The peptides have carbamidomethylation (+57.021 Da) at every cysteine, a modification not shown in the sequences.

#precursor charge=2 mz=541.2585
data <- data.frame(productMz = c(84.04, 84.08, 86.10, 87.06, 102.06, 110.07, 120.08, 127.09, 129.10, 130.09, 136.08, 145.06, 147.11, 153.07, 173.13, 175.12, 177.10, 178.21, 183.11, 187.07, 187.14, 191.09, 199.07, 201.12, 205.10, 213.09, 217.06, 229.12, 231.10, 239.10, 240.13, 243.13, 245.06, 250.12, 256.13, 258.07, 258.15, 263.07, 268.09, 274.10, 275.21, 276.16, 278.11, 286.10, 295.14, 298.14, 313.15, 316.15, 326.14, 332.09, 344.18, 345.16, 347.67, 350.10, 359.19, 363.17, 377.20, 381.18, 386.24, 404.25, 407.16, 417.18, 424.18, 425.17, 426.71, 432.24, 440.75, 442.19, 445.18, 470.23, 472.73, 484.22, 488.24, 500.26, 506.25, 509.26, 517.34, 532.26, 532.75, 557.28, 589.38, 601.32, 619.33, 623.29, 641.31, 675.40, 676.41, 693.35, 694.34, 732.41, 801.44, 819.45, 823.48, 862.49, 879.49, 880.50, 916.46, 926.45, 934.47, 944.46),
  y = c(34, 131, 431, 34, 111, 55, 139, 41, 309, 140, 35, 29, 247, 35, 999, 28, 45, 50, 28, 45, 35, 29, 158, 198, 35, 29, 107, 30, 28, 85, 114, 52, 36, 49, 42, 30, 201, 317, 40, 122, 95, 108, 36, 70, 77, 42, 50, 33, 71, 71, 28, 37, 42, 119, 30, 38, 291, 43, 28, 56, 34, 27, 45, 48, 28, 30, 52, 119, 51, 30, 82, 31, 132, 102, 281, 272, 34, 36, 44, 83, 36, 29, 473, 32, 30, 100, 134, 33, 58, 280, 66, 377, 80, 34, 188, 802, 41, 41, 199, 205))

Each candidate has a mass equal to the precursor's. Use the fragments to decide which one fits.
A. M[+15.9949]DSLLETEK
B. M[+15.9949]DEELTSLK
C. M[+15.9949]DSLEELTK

Chosen: A (M[+15.9949]DSLLETEK). b and y ions matched: 10 for A, 4 for B and 7 for C.

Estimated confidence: 99%
Peaks accounted for: imm E-H2O = 84.04, imm K-NH3 = 84.08, imm L/I = 86.10, imm E = 102.06, y1-H2O = 129.10, y1-NH3 = 130.09, y1 = 147.11, b2-CH4SO = 199.07, b2-H2O = 245.06, y2-H2O = 258.15, b2 = 263.07, y2 = 276.16, b3-CH4SO = 286.10, internal DSL-H2O = 298.14, internal DSL = 316.15, b3-H2O = 332.09, internal LET = 344.18, b3 = 350.10, y3-H2O = 359.19, y3 = 377.20, b4-H2O = 445.18, y4-H2O = 488.24, y4 = 506.25, precursor-CH4SO++ = 509.26, precursor-H2O++ = 532.26, precursor-NH3++ = 532.75, y5-H2O = 601.32, y5 = 619.33, b6-CH4SO = 641.31, y6 = 732.41, y7-H2O = 801.44, y7 = 819.45, y8-H2O = 916.46, y8 = 934.47